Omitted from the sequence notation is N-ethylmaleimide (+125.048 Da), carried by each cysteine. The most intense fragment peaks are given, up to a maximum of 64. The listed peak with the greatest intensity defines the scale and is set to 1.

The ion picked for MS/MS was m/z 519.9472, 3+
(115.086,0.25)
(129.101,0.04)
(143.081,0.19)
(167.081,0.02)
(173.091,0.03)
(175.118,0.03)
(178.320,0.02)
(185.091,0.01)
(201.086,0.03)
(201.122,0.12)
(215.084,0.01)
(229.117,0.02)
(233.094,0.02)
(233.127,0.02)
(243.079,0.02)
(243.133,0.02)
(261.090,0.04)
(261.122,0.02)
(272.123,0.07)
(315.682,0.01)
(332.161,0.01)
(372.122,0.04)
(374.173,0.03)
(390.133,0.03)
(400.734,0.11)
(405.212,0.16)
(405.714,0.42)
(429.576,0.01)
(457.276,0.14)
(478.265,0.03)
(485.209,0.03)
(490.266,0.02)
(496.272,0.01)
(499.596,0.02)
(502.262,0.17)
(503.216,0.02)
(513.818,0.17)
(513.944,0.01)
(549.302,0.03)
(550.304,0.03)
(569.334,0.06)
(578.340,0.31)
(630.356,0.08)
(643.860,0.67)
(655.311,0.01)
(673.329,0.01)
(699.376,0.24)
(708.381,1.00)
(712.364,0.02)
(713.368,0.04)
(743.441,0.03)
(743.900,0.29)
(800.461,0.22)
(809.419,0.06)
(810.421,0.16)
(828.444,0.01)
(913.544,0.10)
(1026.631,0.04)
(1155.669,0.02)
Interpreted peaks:
115.086	a2
143.081	b2
173.091	AE-CO internal
175.118	y1
201.086	AE internal
233.094	EM-CO internal
243.079	EM-H2O internal
243.133	EL internal
261.090	EM internal
272.123	b3
315.682	y5²⁺
372.122	EME-H2O internal
374.173	MEL internal
390.133	EME internal
400.734	y7²⁺
405.212	y3
429.576	y11³⁺
457.276	y8²⁺
496.272	y13³⁺
502.262	y4
503.216	EMEL internal
513.818	y9²⁺
513.944	precursor-H2O³⁺
569.334	y10-H2O²⁺
578.340	y10²⁺
630.356	y5
643.860	y11²⁺
699.376	y12-H2O²⁺
708.381	y12²⁺
743.441	y6
743.900	y13²⁺
800.461	y7
913.544	y8
1026.631	y9
1155.669	y10
Likeliest peptide: AAEMELLGLKPTER
P(correct): 99%
Modified residues: none; Elemental formula: C67H116N18O22S; Calculated monoisotopic mass: 1556.8232 Da; Share of listed intensity explained: 80%; Backbone bonds with an ion: 12 of 13; From protein: Uncharacterized protein (FGENESH: predicted gene_17.113, A0A0K3CP54); Location: 932-945; Protein's organism: Rhodotorula toruloides
Apparently also in the isolation window: DIPYAPFSK (2+, m/z 519.27): b2 229.117, y4 478.265, y5 549.302, y6 712.364, y7 809.419

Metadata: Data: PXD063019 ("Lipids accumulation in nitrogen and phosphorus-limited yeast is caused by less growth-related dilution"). The study covers Yarrowia lipolytica and Rhodotorula toruloides. Experimental condition: strain: IFO0880; material: cells; method: label-free data-dependent acquisition, Orbitrap Fusion Lumos. The digest was prepared with trypsin. Fragmentation used: HCD.